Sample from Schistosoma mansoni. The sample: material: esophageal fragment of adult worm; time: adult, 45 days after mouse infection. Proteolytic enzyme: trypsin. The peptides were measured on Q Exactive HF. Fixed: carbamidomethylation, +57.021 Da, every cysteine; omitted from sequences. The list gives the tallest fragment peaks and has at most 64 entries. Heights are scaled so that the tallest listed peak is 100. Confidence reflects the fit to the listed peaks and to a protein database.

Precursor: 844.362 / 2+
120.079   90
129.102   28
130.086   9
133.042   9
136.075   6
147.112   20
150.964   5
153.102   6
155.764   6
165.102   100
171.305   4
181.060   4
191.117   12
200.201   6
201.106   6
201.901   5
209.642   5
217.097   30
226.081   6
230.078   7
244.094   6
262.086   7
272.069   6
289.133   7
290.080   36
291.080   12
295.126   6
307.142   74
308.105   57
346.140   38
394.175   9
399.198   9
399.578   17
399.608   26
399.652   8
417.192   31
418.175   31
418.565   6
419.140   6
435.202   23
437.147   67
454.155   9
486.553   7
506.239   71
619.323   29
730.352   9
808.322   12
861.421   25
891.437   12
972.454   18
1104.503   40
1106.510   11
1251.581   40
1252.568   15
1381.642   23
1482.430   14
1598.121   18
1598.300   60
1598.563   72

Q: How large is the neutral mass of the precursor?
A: (m/z − 1.00728) × 2 = 1686.709 Da.

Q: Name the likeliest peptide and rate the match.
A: FCEFDQNQLAQCK
Estimated probability: 0.99

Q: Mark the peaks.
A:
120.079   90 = immonium F
129.102   28 = y1-18
130.086   9 = y1-17
133.042   9 = immonium C(cam)
136.075   6 = n/a
147.112   20 = y1
150.964   5 = n/a
153.102   6 = n/a
155.764   6 = n/a
165.102   100 = n/a
171.305   4 = n/a
181.060   4 = n/a
191.117   12 = n/a
200.201   6 = n/a
201.106   6 = n/a
201.901   5 = n/a
209.642   5 = n/a
217.097   30 = n/a
226.081   6 = n/a
230.078   7 = n/a
244.094   6 = n/a
262.086   7 = internal CE-28
272.069   6 = internal CE-18
289.133   7 = y2-18
290.080   36 = internal CE
291.080   12 = n/a
295.126   6 = n/a
307.142   74 = y2
308.105   57 = b2
346.140   38 = n/a
394.175   9 = n/a
399.198   9 = n/a
399.578   17 = n/a
399.608   26 = n/a
399.652   8 = n/a
417.192   31 = y3-18
418.175   31 = y3-17
418.565   6 = n/a
419.140   6 = b3-18
435.202   23 = y3
437.147   67 = b3
454.155   9 = n/a
486.553   7 = n/a
506.239   71 = y4
619.323   29 = y5
730.352   9 = y6-17
808.322   12 = n/a
861.421   25 = y7
891.437   12 = n/a
972.454   18 = y8-17
1104.503   40 = y9
1106.510   11 = n/a
1251.581   40 = y10
1252.568   15 = n/a
1381.642   23 = n/a
1482.430   14 = n/a
1598.121   18 = n/a
1598.300   60 = n/a
1598.563   72 = n/a

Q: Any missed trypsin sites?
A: No, none.

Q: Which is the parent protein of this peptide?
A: TROVE domain-containing protein (A0A5K4F375), residues 164 to 176; the same sequence is also encoded elsewhere (other genes: 2).

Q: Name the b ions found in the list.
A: b2 and b3.

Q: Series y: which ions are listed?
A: y1, y2, y3, y4, y5, y7, y9 and y10.